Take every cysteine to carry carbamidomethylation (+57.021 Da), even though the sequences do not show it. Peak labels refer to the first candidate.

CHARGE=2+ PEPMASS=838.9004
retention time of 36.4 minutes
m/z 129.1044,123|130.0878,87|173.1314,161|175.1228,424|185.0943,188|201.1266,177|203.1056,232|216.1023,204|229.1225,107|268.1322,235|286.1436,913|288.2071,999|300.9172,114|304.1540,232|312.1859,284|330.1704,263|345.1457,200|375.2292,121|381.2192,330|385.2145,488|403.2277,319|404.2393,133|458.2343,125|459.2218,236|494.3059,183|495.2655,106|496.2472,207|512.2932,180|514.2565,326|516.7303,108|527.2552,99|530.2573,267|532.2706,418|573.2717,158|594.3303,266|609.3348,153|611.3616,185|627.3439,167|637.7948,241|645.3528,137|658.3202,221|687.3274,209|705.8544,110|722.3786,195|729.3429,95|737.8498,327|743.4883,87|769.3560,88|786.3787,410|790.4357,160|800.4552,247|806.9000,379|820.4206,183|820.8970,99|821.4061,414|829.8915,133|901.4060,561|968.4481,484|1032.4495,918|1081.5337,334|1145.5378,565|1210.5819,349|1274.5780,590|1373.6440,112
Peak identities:
175.1228	y1
312.1859	y2
459.2218	y3
530.2573	y4
658.3202	y5
786.3787	y6
901.4060	y7
1032.4495	y8
516.7303	y8++
1145.5378	y9
573.2717	y9++
1274.5780	y10
637.7948	y10++
1373.6440	y11
687.3274	y11++
737.8498	y12++
203.1056	b2
304.1540	b3
403.2277	b4
532.2706	b5
645.3528	b6
722.3786	y6-CH4SO
769.3560	y6-NH3
968.4481	y8-CH4SO
1081.5337	y9-CH4SO
1210.5819	y10-CH4SO
705.8544	y12-CH4SO++
729.3429	y12-NH3++
185.0943	b2-H2O
286.1436	b3-H2O
385.2145	b4-H2O
514.2565	b5-H2O
627.3439	b6-H2O
375.2292	a4
806.9000	prec-CH4SO++
829.8915	prec-H2O++
173.1314	internal-TV-CO
201.1266	internal-TV
229.1225	internal-VE
330.1704	internal-TVE
Top hit: TTTVEIMDQQAM(ox)HR, secure
Elemental formula: C67H113N21O25S2
Precursor error: +12.2 ppm
Intensity explained: 70%
Protein: Bifunctional protein PyrR (pyrR, A0A1D2KVV7)
Organism: Brochothrix thermosphacta
Observed mass: 1675.786 Da
Residues whose order the peaks leave open: none

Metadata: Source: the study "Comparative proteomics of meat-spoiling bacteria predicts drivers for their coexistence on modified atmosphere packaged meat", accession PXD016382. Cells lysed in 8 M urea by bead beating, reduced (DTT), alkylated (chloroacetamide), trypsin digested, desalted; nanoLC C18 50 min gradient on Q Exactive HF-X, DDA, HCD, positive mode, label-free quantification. Sample conditions: material: bacterial cells; medium: meat simulation medium; time: exponential growth phase. The digest was prepared with trypsin. Measured on Q Exactive HF-X (HCD).